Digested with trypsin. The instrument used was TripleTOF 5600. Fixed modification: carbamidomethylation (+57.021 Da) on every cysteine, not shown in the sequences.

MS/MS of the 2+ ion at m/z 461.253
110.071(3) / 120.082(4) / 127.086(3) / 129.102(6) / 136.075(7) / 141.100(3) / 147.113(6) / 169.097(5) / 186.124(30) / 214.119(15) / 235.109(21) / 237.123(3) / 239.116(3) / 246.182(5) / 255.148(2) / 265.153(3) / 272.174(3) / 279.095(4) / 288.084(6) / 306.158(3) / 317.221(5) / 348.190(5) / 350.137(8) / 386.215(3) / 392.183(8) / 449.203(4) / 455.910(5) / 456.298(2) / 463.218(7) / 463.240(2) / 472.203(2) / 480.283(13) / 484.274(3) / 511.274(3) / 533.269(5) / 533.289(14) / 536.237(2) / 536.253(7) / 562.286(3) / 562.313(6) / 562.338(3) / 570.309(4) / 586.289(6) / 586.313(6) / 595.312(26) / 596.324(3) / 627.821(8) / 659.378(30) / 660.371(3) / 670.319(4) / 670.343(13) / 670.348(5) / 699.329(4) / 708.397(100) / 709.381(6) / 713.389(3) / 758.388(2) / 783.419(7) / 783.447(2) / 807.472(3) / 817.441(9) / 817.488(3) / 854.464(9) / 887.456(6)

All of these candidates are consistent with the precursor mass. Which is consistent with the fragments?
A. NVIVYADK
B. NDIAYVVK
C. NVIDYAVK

The answer is C. Matched fragment ions of the b and y series: 6 for A, 3 for B and 8 for C.

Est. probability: 90%
Explained peaks: y1-H2O+ 129.102, Y immonium 136.075, y1+ 147.113, a2+ 186.124, b2+ 214.119, internal YA 235.109, y2+ 246.182, y3+ 317.221, internal DYA 350.137, internal IDY 392.183, internal DYAV 449.203, internal IDYA 463.218, y4+ 480.283, y5+ 595.312, y6+ 708.397, y7+ 807.472